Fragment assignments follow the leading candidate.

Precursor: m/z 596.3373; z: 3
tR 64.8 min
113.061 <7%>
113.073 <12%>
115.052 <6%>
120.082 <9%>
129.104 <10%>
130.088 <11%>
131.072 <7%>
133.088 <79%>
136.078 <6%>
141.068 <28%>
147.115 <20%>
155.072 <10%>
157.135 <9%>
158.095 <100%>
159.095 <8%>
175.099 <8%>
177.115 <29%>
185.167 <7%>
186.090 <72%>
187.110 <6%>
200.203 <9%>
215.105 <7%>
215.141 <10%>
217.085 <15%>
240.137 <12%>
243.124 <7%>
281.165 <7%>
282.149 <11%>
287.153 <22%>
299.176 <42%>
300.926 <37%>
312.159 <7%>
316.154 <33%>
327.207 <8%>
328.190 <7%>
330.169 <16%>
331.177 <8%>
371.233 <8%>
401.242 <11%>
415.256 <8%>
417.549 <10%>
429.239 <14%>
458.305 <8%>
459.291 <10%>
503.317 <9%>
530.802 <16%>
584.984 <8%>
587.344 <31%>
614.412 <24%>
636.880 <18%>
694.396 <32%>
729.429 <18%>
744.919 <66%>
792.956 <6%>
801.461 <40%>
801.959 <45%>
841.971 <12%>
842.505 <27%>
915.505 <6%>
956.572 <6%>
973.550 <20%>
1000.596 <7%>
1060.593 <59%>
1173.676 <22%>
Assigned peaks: 129.10 -> y1-H2O | 130.09 -> y1-NH3 | 147.12 -> y1 | 158.10 -> a2 | 186.09 -> b2 | 187.11 -> internal-DV-CO | 215.11 -> internal-DV | 215.14 -> internal-LT | 217.09 -> internal-TD | 281.17 -> b3-H2O | 282.15 -> b3-NH3 | 299.18 -> b3 | 312.16 -> internal-LTD-H2O | 316.15 -> internal-TDV | 328.19 -> internal-DVL | 330.17 -> internal-LTD | 429.24 -> internal-LTDV | 458.31 -> y4 | 530.80 -> y9(2+) | 587.34 -> y10(2+) | 614.41 -> y5 | 636.88 -> y11(2+) | 694.40 -> y12(2+) | 729.43 -> y6 | 744.92 -> y13(2+) | 792.96 -> y14-NH3(2+) | 801.46 -> y14(2+) | 801.96 -> y14(2+) isotope | 1060.59 -> y9 | 1173.68 -> y10
Best candidate: NALTDVLSMIDRPTIK (confidence 99%)
Mods: none
Monoisotopic mass: 1785.9659 Da
Mass error: +13.5 ppm
Matched intensity: 62%
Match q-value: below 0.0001
From protein: Thiol reductant ABC exporter subunit CydD (cydD, A0AB35G0I5)
Location: 302-317
Observed mass: 1785.990 Da

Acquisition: Recorded for this sample: material: bacterial cells; medium: meat simulation medium; time: exponential growth phase. Proteolysis was carried out with trypsin. Instrument = Q Exactive HF-X; fragmentation = HCD.